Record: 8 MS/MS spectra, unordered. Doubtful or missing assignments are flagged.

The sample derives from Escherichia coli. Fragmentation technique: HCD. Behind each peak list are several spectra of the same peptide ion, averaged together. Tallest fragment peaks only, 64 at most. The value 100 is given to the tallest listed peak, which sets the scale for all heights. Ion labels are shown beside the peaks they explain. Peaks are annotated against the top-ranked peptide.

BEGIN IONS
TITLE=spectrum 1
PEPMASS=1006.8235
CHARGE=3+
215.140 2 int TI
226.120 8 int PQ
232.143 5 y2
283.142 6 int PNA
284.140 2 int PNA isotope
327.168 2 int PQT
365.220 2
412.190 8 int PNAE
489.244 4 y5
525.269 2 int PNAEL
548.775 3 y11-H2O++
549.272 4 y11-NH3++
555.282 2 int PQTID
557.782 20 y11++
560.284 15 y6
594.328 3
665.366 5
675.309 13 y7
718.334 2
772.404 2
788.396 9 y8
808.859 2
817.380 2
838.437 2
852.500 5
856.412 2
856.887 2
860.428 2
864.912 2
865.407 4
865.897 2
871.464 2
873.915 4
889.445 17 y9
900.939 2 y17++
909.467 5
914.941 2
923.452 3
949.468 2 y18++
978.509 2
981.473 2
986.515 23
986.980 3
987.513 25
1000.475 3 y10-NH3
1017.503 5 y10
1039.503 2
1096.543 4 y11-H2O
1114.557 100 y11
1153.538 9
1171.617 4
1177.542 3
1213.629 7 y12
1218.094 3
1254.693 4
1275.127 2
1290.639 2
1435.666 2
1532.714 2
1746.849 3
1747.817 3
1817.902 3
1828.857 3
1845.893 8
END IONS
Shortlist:
- ISIGPHCWLNPNAELC(cam)VPQTIDAGAEGR, probability 0.90
Calculated monoisotopic mass: 3017.4488 Da
Bonds covered: 11 of 27
Order taken from the database: I1-N10, N12-C16, G24-E26, G27-R28

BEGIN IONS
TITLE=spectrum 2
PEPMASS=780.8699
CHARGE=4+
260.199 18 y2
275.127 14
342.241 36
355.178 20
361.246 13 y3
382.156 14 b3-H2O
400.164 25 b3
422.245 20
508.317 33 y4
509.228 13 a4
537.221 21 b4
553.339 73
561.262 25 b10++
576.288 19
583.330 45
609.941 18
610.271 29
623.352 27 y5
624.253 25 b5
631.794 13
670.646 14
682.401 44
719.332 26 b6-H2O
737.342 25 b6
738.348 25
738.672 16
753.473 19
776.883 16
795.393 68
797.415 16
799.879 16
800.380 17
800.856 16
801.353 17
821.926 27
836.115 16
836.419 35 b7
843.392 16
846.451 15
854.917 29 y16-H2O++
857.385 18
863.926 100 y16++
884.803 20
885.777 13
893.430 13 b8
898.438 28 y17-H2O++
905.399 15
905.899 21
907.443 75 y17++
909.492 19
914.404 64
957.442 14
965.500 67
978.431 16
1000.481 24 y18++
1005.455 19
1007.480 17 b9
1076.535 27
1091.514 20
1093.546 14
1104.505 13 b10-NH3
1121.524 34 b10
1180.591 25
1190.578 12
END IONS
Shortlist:
- FDHHSIVGNNWSPALNISQGLGDDFTLK + a potassium ion in place of a proton (+37.956 Da) (site open), probability 0.99

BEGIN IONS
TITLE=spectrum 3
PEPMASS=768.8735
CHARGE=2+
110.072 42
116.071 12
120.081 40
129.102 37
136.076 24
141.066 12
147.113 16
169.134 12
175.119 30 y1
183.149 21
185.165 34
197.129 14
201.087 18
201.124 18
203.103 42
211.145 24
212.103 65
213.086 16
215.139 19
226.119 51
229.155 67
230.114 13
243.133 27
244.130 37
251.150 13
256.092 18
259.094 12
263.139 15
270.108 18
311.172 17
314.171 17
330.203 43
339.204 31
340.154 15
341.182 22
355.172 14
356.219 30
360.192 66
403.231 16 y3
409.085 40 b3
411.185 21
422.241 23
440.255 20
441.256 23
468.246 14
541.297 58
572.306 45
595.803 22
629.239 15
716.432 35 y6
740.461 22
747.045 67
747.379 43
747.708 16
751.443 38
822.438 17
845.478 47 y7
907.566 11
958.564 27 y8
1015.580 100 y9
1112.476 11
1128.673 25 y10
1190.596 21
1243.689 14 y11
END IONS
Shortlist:
- C(cys)ADLGLETVIVER, probability 0.99
Calculated monoisotopic mass: 1535.7324 Da
Bonds covered: 8 of 12
Order taken from the database: C1-A2, T8-I10, V11-E12

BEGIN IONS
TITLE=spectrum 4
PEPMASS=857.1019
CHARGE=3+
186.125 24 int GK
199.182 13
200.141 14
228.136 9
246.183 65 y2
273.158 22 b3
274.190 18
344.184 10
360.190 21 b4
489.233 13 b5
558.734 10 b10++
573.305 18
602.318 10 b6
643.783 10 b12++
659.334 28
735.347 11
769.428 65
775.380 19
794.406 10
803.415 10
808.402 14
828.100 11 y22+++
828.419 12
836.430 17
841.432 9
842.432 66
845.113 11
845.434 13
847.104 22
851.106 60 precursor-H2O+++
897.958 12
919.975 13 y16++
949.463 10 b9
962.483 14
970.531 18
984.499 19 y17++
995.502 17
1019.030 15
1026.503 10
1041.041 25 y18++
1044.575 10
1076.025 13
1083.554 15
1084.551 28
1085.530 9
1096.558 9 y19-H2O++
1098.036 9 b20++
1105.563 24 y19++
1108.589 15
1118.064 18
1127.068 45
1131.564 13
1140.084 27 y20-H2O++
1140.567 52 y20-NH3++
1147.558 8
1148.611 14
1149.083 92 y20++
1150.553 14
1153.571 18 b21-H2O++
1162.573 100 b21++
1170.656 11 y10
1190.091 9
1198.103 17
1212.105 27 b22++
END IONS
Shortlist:
- SGKSELEAFEVALENVRPTVEVK with a potassium ion in place of a proton (+37.956 Da) (unlocalised), probability 0.99

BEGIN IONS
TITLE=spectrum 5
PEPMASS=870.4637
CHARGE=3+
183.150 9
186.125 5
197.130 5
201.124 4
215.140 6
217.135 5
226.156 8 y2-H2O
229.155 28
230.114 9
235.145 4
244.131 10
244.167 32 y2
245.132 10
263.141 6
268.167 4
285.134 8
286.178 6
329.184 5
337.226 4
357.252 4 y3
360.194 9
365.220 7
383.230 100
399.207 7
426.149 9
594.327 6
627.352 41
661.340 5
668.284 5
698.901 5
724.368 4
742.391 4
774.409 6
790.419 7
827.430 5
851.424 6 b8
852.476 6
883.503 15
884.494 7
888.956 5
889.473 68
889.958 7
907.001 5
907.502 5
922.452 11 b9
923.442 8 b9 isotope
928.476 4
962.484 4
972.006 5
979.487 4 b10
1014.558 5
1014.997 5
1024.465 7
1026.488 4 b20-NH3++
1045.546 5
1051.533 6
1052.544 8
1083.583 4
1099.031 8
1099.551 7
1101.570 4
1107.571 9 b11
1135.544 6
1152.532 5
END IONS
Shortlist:
- ALAQAMHQAGKPLGFMC(diox)IAPAILPK, probability 0.50
- ALAQAMHQAGKPLGFM(diox)CIAPAILPK, probability 0.40

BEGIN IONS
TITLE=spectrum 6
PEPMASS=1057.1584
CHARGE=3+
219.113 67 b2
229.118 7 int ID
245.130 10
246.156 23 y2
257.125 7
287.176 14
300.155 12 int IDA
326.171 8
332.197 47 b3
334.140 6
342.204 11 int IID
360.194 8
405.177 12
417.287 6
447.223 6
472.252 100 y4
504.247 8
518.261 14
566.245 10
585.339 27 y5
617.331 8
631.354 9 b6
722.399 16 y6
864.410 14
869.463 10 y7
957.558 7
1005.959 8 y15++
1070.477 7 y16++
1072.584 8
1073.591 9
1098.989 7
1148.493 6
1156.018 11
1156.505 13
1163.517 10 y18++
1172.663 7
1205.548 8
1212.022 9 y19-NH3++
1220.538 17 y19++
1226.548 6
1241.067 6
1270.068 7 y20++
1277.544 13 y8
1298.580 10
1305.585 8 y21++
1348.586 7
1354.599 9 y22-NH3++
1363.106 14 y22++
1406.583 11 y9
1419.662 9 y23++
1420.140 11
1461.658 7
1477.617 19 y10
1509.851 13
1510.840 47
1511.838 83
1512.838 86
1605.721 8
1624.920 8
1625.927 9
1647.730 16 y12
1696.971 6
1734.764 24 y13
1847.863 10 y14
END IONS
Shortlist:
- FAIIDAVNGEEYLSGLAEC(gsh)FHLPEAR, probability 0.99
Calculated monoisotopic mass: 3168.4532 Da
Bonds covered: 20 of 25
Order taken from the database: F1-A2, G9-E10, G15-L16, P23-E24, A25-R26

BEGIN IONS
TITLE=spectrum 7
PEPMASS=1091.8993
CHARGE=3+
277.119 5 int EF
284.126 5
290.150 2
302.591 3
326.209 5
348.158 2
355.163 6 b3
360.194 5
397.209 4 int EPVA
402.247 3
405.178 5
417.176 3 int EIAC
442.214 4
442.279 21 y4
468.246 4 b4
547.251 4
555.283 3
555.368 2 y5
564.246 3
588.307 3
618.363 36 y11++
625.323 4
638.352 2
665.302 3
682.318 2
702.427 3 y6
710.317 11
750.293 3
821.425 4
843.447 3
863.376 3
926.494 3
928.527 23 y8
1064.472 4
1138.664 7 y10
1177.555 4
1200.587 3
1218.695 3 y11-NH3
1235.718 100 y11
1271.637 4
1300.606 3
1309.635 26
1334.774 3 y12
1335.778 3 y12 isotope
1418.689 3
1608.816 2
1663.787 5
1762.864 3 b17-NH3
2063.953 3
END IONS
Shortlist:
- PQEIACIIVEPVAGNMNC(cam)VPPLPEFLPGLR, probability 0.90
Calculated monoisotopic mass: 3272.6760 Da
Bonds covered: 9 of 29
Order taken from the database: P1-E3, A5-C18, P21-L22, P23-E24, P27-R30

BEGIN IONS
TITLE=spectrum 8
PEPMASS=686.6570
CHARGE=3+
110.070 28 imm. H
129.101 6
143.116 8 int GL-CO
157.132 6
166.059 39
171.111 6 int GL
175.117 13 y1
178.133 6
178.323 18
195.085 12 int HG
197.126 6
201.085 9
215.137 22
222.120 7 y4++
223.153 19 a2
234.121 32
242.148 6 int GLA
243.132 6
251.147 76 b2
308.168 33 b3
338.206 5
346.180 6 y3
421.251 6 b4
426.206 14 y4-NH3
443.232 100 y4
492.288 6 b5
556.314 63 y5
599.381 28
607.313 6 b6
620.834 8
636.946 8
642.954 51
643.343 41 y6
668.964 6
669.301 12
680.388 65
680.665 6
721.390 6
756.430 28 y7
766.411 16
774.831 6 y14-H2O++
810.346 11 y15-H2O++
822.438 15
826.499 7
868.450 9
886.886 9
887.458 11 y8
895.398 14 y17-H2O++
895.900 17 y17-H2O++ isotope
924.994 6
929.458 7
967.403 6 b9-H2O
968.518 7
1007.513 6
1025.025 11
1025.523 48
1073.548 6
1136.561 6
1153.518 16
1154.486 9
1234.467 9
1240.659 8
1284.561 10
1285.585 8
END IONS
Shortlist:
- IHGLADCM(ox)QGEMISLPGNR, probability 0.98
Calculated monoisotopic mass: 2056.9493 Da
Bonds covered: 12 of 18
Order taken from the database: I1-H2, C7-E11, G17-N18